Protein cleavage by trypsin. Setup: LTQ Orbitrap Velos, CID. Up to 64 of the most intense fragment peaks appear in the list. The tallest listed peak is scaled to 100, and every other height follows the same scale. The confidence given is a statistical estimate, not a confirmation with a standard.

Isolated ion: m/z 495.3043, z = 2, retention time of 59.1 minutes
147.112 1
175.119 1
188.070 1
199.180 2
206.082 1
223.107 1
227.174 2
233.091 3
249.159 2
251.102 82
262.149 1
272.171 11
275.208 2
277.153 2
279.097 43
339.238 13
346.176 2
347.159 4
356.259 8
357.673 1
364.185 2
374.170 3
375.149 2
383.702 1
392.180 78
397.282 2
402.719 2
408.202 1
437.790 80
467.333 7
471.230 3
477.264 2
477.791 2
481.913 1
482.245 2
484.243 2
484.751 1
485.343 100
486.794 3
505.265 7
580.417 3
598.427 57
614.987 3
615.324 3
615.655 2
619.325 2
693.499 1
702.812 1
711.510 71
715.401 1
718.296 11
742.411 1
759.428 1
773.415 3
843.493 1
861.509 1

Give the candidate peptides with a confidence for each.
N(+0.98)YLIPLKK
Confidence: very high
Next best: none in contention

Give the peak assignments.
* 147.11 = y1+
* 199.18 = int LI-CO
* 227.17 = int LI
* 249.16 = int YL-CO
* 251.10 = a2+
* 275.21 = y2+
* 277.15 = int YL
* 279.10 = b2+
* 339.24 = int PLK
* 356.26 = y6++
* 364.19 = a3+
* 374.17 = b3-H2O+
* 392.18 = b3+
* 437.79 = y7++
* 467.33 = y4-H2O+
* 485.34 = y4+
* 486.79 = precursor-NH3++
* 505.27 = b4+
* 598.43 = y5+
* 711.51 = y6+
* 715.40 = b6+
* 843.49 = b7+

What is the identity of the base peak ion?
m/z 485.343 is due to y4+, that is, the last 4 residues (PLKK), charge 1+.

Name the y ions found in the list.
y1, y2, y4, y5, y6 and y7.

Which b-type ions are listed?
b2, b3, b4, b6 and b7.

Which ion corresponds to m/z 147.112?
Ion: y1+. m/z: 147.112. Corresponds to the last residue (K), charge 1+.